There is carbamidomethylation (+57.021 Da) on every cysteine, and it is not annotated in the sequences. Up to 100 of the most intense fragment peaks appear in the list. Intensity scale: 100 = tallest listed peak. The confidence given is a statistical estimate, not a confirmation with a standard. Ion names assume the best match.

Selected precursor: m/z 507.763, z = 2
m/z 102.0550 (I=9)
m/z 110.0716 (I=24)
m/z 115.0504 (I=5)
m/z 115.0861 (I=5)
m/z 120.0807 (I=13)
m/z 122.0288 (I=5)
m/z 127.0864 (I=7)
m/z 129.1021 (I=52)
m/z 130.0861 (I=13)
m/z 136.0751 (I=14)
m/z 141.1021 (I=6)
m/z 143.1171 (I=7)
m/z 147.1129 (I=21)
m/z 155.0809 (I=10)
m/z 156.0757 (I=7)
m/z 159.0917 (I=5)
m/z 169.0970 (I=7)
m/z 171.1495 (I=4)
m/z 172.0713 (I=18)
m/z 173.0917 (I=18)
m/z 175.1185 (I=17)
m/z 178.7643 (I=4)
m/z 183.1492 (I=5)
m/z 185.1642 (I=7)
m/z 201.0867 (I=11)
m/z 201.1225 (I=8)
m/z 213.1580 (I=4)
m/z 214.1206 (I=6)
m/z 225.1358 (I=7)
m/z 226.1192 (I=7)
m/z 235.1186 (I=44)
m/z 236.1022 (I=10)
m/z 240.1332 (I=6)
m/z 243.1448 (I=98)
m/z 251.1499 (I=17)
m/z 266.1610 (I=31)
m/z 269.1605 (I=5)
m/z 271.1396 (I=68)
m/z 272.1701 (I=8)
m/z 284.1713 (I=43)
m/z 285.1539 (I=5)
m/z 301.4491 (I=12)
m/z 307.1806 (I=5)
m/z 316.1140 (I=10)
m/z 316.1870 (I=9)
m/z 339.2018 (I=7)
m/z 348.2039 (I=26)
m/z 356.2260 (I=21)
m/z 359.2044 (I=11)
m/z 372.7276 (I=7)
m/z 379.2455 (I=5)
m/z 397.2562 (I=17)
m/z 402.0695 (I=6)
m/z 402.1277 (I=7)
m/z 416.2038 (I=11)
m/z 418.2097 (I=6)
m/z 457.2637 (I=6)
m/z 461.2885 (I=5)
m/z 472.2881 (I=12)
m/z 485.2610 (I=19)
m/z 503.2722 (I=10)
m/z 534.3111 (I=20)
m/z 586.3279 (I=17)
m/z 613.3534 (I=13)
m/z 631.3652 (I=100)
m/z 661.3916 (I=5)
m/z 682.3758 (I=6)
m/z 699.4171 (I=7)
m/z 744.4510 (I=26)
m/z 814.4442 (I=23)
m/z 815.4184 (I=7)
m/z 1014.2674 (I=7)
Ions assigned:
- 814.44: y7+
- 173.09: a2+
- 175.12: y1+
- 586.33: y5+
- 472.29: y4+
- 201.09: b2+
- 359.20: y3+
- 316.11: b3+
- 102.06: immonium E
- 272.17: y2+
- 699.42: y6+
- 285.15: y5-NH3++
First choice: AEDLNISPR
Confidence in the match: very likely
Other possibilities: none close
Intensity explained: 13%
Backbone bonds with an ion: 7 of 8
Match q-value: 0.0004
Taxon: Sus scrofa
Residues whose order the peaks leave open: A1-E2

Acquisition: The sample analysed here came from Sus scrofa domesticus. Cleaved with trypsin. Note that the data were acquired on Q Exactive HF with HCD fragmentation.